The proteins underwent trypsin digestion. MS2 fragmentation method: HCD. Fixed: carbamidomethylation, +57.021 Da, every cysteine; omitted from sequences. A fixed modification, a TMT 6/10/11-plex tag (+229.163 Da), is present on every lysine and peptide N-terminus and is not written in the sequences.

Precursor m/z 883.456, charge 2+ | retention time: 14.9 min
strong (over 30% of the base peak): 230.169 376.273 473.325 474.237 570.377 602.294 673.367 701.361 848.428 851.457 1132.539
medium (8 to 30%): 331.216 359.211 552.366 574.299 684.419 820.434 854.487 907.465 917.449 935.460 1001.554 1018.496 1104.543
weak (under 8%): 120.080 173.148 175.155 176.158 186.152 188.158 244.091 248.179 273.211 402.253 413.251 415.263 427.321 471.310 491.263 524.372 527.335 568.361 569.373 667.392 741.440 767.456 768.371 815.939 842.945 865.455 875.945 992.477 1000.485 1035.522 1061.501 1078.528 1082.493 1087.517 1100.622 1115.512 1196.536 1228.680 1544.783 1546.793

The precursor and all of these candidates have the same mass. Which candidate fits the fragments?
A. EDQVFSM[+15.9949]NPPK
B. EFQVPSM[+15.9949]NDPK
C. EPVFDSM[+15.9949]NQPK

Option A. How many b and y ions match? 12 for A, 3 for B and 3 for C.

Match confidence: 99%
Annotated peaks: {"376.273": "y1", "473.325": "y2", "570.377": "y3", "684.419": "y4", "359.211": "b1", "474.237": "b2", "602.294": "b3", "701.361": "b4", "848.428": "b5", "935.460": "b6", "1082.493": "b7", "1196.536": "b8", "552.366": "y3-H2O", "667.392": "y4-NH3", "767.456": "y5-CH4SO", "854.487": "y6-CH4SO", "1001.554": "y7-CH4SO", "1100.622": "y8-CH4SO", "1228.680": "y9-CH4SO", "917.449": "b6-H2O", "1018.496": "b7-CH4SO", "1132.539": "b8-CH4SO", "331.216": "a1", "574.299": "a3", "673.367": "a4", "820.434": "a5", "907.465": "a6", "851.457": "precursor-CH4SO(2+)", "244.091": "int(DQ)", "120.080": "imm. F", "230.169": "tag ion"}